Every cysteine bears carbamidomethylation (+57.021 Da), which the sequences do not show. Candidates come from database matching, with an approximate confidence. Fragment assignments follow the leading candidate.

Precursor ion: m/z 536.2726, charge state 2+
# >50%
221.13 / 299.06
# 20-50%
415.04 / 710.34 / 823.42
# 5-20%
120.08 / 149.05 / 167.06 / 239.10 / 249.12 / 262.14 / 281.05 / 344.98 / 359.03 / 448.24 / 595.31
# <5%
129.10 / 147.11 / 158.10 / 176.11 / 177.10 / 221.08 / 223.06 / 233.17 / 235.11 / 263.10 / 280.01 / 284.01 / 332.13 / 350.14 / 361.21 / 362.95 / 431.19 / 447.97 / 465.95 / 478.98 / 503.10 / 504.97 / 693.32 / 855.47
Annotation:
a_2+	221.13
y_7+	823.42
y_6+	710.34
y_5+	595.31
b_2+	249.12
immonium F	120.08
y_4+	448.24
y_2+	262.14
y_1+	147.11
y_1-H2O+	129.10
y_3+	361.21
N[Deamidated]FS-H2O internal	332.13
FS internal	235.11
N[Deamidated]F internal	263.10
N[Deamidated]FS internal	350.14
Plausible peptides: {"TFLN[Deamidated]FSVDK": 0.99}
Elemental formula: C50H74N10O16; Error: +2.1 ppm; Protein match: Annexin A9 (ANXA9, O76027); Protein positions: 37-45; Protein's organism: Homo sapiens; Neutral mass: 1070.531 Da; Order not fixed by the main ion series: T1-F2

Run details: The sample was sourced from Homo sapiens. Digestion protease: trypsin. Fragmentation by HCD.